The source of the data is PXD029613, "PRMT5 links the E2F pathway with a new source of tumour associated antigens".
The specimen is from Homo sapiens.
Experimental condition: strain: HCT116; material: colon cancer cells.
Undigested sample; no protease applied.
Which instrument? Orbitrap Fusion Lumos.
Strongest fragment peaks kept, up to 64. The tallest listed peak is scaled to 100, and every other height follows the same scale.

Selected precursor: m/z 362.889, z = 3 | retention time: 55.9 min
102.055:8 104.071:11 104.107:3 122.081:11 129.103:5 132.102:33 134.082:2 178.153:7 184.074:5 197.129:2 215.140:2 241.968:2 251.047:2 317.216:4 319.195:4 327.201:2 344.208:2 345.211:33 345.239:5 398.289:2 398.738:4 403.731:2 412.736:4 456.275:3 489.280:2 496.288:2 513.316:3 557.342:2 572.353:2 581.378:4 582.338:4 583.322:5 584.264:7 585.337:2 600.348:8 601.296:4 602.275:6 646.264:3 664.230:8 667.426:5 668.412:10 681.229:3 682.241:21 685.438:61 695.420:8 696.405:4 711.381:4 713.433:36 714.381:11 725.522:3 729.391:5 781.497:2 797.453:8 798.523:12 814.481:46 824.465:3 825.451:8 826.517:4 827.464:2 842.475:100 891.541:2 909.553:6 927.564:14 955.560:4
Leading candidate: KLRDSLELL
Estimated probability: 99%
PTMs: none
Molecular formula: C48H87N13O15
Theoretical neutral mass: 1085.6445 Da
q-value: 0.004
Source protein: Probable ATP-dependent RNA helicase DDX56 (DDX56, Q9NY93)
Species: Homo sapiens
Precursor neutral mass: 1085.645 Da
Order not shown by the fragments: K1-R3
Peaks accounted for:
ion	m/z
y1	132.102
b3	398.289
b4	513.316
b5	600.348
b6	713.433
b7	842.475
b8	955.560
y7-H2O	827.464
b4-NH3	496.288
b5-H2O	582.338
b5-NH3	583.322
b6-H2O	695.420
b6-NH3	696.405
b7-H2O	824.465
b7-NH3	825.451
b7-H2O^2	412.736
a5	572.353
a6	685.438
a7	814.481
a8	927.564
imm(E)	102.055